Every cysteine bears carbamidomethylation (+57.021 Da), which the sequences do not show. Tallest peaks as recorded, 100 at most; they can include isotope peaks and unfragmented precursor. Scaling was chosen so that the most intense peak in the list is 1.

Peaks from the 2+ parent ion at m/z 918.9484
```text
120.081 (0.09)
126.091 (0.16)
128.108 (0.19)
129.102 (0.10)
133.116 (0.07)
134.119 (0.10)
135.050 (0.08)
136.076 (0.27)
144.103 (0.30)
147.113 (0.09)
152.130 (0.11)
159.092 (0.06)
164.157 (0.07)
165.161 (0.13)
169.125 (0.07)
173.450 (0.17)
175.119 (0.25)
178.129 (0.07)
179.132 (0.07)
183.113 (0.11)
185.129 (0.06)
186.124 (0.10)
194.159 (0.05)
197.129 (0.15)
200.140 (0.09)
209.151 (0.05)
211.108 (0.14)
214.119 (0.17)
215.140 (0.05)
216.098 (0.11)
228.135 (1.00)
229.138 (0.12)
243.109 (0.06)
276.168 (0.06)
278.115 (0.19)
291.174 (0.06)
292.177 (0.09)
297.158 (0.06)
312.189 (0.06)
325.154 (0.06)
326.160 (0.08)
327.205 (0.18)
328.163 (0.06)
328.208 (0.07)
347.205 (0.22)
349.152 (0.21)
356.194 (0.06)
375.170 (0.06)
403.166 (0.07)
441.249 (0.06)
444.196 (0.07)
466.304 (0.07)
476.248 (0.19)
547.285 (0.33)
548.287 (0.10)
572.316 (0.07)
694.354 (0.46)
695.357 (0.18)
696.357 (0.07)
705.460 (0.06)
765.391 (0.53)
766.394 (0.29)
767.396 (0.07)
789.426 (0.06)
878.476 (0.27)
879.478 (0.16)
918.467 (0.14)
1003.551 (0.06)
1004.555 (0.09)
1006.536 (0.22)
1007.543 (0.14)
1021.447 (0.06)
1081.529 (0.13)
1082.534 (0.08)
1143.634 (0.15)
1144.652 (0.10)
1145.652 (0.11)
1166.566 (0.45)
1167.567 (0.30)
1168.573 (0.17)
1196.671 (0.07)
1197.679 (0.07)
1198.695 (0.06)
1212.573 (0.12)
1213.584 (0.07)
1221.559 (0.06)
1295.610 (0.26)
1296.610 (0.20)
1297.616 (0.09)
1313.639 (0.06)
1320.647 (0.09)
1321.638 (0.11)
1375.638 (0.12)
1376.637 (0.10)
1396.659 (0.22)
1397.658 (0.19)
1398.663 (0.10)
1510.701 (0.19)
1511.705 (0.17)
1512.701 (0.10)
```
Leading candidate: INVNTECQLAFAEATR, probability 99%
Error: -0.7 ppm; Matched intensity: 59%; Bonds covered: 14 of 15; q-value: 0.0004; Observed mass: 1835.882 Da
Peak identities:
  228.135 b2
  765.391 y7
  694.354 y6
  1166.566 y10
  547.285 y5
  1167.567 y10 isotope
  766.394 y7 isotope
  878.476 y8
  1295.610 y11
  175.119 y1
  1006.536 y9
  1396.659 y12
  347.205 y3
  1296.610 y11 isotope
  476.248 y4
  1397.658 y12 isotope
  1510.701 y13
  695.357 y6 isotope
  327.205 b3
  214.119 int(NV)
  1511.705 y13 isotope
  1168.573 y10 2nd isotope
  879.478 y8 isotope
  211.108 b2-17
  1007.543 y9 isotope
  229.138 b2 isotope
  216.098 int(NT)
  548.287 y5 isotope
  1512.701 y13 2nd isotope
  1398.663 y12 2nd isotope
  186.124 int(NV-28)
  200.140 a2
  1297.616 y11 2nd isotope
  120.081 imm F
  767.396 y7 2nd isotope
  328.208 b3 isotope
  696.357 y6 2nd isotope
  441.249 b4
  328.163 int(NVN)
  276.168 y2
  185.129 int(LA)

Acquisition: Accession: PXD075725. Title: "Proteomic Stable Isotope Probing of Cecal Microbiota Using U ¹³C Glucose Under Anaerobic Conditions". Proteomic stable isotope probing was used to identify active members of mouse cecal microbiota that assimilate carbon from glucose. Cecal microbiota were incubated anaerobically in deoxygenated M9 medium with 100% U-13C glucose, and proteins were analysed by metaproteomics to measure 13C incorporation. Sample details: organism: mouse cecal microbiota; treatment: 100% U-13C glucose labelling; medium: deoxygenated M9 medium with 0.3 g/L sodium thioglycolate; setting: anaerobic incubation. Protein digestion was performed with trypsin. Spectra were acquired by HCD fragmentation; the instrument was Orbitrap Fusion Lumos.